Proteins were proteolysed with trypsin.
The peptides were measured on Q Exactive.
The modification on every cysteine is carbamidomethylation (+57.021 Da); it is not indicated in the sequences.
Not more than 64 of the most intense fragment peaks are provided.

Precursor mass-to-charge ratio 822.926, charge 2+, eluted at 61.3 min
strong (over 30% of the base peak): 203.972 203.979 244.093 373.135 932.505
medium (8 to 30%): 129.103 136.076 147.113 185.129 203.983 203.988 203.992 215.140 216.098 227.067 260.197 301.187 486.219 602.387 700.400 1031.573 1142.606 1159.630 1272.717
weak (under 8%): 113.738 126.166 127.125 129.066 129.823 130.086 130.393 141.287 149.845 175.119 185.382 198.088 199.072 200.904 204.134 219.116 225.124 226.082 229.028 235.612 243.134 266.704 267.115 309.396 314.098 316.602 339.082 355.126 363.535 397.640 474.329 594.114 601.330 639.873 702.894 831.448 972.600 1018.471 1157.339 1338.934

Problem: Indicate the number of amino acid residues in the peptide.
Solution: A total of 15 residues.

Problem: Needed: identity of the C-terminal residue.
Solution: Lysine, written K.

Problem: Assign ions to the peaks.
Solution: 129.066 (internal GA), 129.103 (y1-H2O), 130.086 (y1-NH3), 147.113 (y1), 215.140 (internal TI), 216.098 (a2), 225.124 (internal EI-H2O), 226.082 (b2-H2O), 227.067 (b2-NH3), 243.134 (internal EI), 244.093 (b2), 260.197 (y2), 355.126 (b3-H2O), 373.135 (b3), 474.329 (y4), 486.219 (b4), 602.387 (y6), 932.505 (y9), 1031.573 (y10), 1142.606 (y11-NH3), 1159.630 (y11), 1272.717 (y12)

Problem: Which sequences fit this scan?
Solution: NEEIQVTNDGATILK
Confidence: 99%

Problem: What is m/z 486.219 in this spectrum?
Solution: mz=486.219; ion=b4; description=the first 4 residues (NEEI), charge 1+

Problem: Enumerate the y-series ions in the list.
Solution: y1, y2, y4, y6, y9, y10, y11 and y12.